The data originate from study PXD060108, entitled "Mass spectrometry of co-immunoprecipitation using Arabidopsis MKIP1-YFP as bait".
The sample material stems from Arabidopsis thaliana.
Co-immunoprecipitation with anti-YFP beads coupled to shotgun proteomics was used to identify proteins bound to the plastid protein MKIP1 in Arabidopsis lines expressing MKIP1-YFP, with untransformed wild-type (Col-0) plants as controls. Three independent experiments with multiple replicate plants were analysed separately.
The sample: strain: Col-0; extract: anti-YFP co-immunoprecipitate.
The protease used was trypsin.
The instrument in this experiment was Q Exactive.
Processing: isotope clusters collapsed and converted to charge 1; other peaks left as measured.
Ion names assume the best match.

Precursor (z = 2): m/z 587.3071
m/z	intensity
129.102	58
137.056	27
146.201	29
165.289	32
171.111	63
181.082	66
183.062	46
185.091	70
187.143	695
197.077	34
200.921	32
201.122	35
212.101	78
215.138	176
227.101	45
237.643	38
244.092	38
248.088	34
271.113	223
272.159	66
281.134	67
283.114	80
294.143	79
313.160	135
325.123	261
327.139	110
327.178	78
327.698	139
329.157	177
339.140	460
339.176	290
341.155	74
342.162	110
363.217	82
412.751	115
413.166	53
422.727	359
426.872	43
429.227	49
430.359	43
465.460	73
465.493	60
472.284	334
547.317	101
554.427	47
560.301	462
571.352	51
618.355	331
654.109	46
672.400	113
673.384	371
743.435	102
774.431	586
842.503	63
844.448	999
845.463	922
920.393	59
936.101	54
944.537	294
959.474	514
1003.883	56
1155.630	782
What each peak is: 547.32 [y5]; 618.36 [y6]; 844.45 [y8]; 422.73 [y8 2+]; 959.47 [y9]; 215.14 [b2]; 187.14 [a2]; 413.17 [internal-DPEA]
First choice: TLDPEAATLSR
Certainty: 0.90
Alternatives: none in contention
Modified residues: none | Monoisotopic mass: 1172.6037 Da | Precursor mass error: -3.5 ppm | Explained intensity: 29% | Cleavages seen: 4 of 10 | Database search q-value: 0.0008 | Order not fixed by the main ion series: T1-L2, P4-E5, A7-R11